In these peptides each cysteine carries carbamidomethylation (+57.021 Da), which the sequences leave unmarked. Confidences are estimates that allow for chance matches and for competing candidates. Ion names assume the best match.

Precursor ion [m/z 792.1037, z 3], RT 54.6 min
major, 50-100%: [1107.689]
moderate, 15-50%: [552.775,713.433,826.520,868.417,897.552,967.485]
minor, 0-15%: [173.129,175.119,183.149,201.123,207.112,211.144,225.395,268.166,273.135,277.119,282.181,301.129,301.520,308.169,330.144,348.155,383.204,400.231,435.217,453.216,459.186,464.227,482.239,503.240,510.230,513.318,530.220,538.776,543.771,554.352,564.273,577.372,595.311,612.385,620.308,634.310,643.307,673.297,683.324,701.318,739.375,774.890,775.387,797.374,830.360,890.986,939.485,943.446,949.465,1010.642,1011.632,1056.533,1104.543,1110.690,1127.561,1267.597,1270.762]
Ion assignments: 175.119 y1 +R; 400.231 y4 +PGA; 513.318 y5 +L; 612.385 y6 +V; 713.433 y7 +T; 826.520 y8 +L; 897.552 y9 +A; 1010.642 y10 +L; 1107.689 y11 +P; 554.352 y11²⁺; 1270.762 y12 +Y; 201.123 b2 +VT; 482.239 b5 +GSH; 595.311 b6 +I; 797.374 b8 +SD; 868.417 b9 +A; 967.485 b10 +V; 1104.543 b11 +H; 552.775 b11²⁺; 1267.597 b12 +Y; 634.310 b12²⁺; 739.375 b14²⁺ +PL; 774.890 b15²⁺ +A; 383.204 y4-NH3; 464.227 b5-H2O; 949.465 b10-H2O; 543.771 b11-H2O²⁺; 173.129 a2; 939.485 a10; 183.149 internal PL-CO; 211.144 internal PL; 268.166 internal LPG; 273.135 internal HY-CO; 282.181 internal PLA; 301.129 internal HY; 308.169 internal AVH; 775.387 b15²⁺ isotope
Proposed peptide: VTGSHISDAVHYPLALTVLPGAR 99%
Intensity explained: 76%
Observed mass: 2373.289 Da

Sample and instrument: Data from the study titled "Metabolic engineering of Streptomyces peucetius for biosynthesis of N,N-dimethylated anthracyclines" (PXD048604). This sample is of Streptomyces peucetius subsp. caesius origin. Proteins were cut into peptides with trypsin. Peptides were fragmented with HCD and the spectra were recorded on Q Exactive HF.